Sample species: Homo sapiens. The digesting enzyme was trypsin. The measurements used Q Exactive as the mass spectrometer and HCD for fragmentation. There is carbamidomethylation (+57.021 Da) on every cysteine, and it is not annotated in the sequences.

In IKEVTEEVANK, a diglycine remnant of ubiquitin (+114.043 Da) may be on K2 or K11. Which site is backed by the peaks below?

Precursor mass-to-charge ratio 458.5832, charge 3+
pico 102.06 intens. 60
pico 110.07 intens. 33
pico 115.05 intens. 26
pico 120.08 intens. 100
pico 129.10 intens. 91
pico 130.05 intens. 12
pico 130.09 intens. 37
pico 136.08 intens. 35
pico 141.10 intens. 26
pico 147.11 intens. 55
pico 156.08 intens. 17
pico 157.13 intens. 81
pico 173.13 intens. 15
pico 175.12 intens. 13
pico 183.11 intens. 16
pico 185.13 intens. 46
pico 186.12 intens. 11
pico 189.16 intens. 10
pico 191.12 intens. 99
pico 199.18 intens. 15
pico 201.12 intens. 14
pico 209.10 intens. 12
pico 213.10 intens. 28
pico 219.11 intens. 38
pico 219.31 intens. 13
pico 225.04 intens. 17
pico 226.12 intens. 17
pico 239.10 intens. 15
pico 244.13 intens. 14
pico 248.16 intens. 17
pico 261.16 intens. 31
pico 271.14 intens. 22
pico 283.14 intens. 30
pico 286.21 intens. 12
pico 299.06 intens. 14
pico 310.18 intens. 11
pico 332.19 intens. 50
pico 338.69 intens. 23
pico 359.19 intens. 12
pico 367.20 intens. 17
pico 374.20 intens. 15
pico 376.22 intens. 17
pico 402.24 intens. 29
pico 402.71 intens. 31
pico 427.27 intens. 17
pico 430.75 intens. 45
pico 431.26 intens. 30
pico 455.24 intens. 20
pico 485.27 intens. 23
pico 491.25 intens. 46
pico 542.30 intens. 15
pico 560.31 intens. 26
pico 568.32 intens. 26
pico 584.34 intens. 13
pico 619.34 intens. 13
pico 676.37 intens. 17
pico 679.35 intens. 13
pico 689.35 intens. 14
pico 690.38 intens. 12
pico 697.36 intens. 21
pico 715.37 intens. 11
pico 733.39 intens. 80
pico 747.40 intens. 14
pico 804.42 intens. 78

Putting the modification on K2 matches y1 at 147.11, y3 at 332.19 and y4 at 431.26; putting it on K11 does not. Site: K2. Peptide: IK[GG]EVTEEVANK.

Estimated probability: 99%
Fragment assignments:
- 102.06: E immonium
- 129.10: y1-H2O
- 130.09: y1-NH3
- 147.11: y1
- 244.13: y2-NH3
- 261.16: y2
- 332.19: y3
- 431.26: y4
- 485.27: b3
- 542.30: y5-H2O
- 560.31: y5
- 584.34: b4
- 689.35: y6